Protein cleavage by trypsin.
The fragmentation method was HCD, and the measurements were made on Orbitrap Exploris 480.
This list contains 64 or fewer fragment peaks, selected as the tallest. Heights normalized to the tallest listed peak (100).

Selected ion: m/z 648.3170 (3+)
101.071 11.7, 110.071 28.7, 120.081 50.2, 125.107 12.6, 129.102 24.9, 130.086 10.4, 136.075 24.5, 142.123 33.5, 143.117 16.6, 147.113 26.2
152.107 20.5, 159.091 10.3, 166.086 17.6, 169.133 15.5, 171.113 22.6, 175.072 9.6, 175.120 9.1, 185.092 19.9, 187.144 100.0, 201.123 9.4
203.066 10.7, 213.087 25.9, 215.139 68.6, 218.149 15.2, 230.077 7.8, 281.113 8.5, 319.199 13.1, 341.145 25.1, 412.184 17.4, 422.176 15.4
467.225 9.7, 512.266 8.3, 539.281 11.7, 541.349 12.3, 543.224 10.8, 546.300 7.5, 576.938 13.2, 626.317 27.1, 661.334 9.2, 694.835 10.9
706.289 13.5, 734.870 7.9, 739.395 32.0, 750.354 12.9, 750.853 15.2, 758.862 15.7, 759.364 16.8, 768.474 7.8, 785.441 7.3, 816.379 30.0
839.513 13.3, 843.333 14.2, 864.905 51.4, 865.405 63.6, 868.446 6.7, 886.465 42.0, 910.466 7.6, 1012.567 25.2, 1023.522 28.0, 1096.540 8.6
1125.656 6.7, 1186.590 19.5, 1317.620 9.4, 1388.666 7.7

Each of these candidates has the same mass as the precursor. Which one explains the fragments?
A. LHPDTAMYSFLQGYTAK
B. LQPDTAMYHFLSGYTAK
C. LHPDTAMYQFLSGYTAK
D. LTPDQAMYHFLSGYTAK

Option D. The matched b and y ions number 4 for A, 13 for B, 8 for C and 17 for D.

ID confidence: 99%
Assigned peaks: 101.071: immonium Q | 110.071: immonium H | 120.081: immonium F | 129.102: y1-H2O | 130.086: y1-NH3 | 136.075: immonium Y | 147.113: y1 | 185.092: int(PD-CO) | 187.144: a2 | 201.123: y2-NH3 | 213.087: int(PD) | 215.139: b2 | 218.149: y2 | 319.199: y3 | 341.145: int(PDQ) | 412.184: int(PDQA) | 512.266: y9^2 | 539.281: y5 | 543.224: int(PDQAM) | 576.938: y15^3 | 626.317: b6 | 694.835: y12^2 | 706.289: int(PDQAMY) | 739.395: y7 | 750.354: y13-NH3^2 | 750.853: y13-NH3^2 M+1 | 758.862: y13^2 | 759.364: y13^2 M+1 | 816.379: y14^2 | 864.905: y15^2 | 865.405: y15^2 M+1 | 868.446: y8-H2O | 886.465: y8 | 1023.522: y9 | 1186.590: y10 | 1317.620: b11 | 1388.666: y12